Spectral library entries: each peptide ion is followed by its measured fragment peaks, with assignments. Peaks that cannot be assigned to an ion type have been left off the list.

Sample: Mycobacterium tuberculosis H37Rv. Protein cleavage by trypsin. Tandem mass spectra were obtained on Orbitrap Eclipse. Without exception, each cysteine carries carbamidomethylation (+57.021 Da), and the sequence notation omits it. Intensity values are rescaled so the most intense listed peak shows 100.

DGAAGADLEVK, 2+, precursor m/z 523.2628
129.101 100 y1-H2O
130.086 52 y1-NH3
147.112 74 y1
173.055 81 b2
244.092 73 b3
731.392 61 y7
802.429 80 y8
Assignment confidence: almost certain

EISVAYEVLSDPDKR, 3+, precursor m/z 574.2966
136.075 29 imm Y
159.112 50 internal SV-CO
175.118 32 y1
187.107 23 internal SV
201.123 13 internal IS
207.112 30 internal AY-CO
215.139 100 a2
225.122 10 b2-H2O
235.107 24 internal AY
258.145 23 internal SVA
293.113 24 internal YE
303.214 73 y2
312.155 24 b3-H2O
364.150 37 internal AYE
392.180 11 internal YEV
411.223 11 b4-H2O
415.723 9 y7++
463.218 24 internal VAYE
465.256 16 y8++
515.293 89 y4
520.769 10 y9-H2O++
529.776 25 y9++
568.291 11 prec-H2O+++
611.308 41 y10++
630.321 18 y5
646.828 97 y11++
696.357 16 y12++
717.352 88 y6
739.877 31 y13++
830.436 97 y7
929.500 47 y8
1058.545 39 y9
1221.606 13 y10
Assignment confidence: almost certain

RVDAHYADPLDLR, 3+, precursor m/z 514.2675
110.071 30 imm H
120.080 14 b2-NH3++
136.075 54 imm Y
175.118 36 y1
288.203 79 y2
290.154 63 b5++
307.187 9 y5++
326.171 17 internal DPL
371.204 22 b3
371.685 16 b6++
407.205 15 b7++
442.241 40 b4
464.718 59 b8++
551.304 15 a5
579.300 77 b5
613.367 100 y5
627.301 9 b11++
728.397 22 y6
799.430 19 y7
928.424 21 b8
962.494 17 y8
Assignment confidence: almost certain

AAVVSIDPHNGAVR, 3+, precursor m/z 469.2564
110.071 9 imm H
115.087 15 a2
143.082 11 b2
158.092 5 y1-NH3
171.149 19 internal VV-CO
175.119 24 y1
187.108 8 internal VS
199.146 5 internal VV
235.119 17 internal PH
242.150 19 b3
316.152 5 internal SID
318.665 5 y6-NH3++
327.178 48 y6++
367.193 4 y7-NH3++
375.704 100 y7++
402.246 14 y4
489.758 6 y9++
499.259 4 y5-NH3
516.289 44 y5
533.277 15 y10++
582.811 5 y11++
653.344 18 y6
733.380 5 y7-NH3
750.400 88 y7
865.424 27 y8
978.512 5 y9
1065.536 7 y10
1066.543 7 y10 isotope
Assignment confidence: almost certain

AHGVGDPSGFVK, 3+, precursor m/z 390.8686
110.071 25 imm H
120.081 69 imm F
129.102 100 y1-H2O
130.086 43 y1-NH3
147.113 57 y1
181.108 18 a2
209.103 81 b2
214.119 10 internal GVG
246.181 29 y2
266.125 38 b3
292.130 30 internal SGF
317.681 13 y6++
337.197 11 a4
365.192 11 b4
389.182 19 internal PSGF
422.216 20 b5
450.269 25 y4
537.241 31 b6
537.307 31 y5
616.348 8 y6-H2O
634.355 14 y6
Assignment confidence: almost certain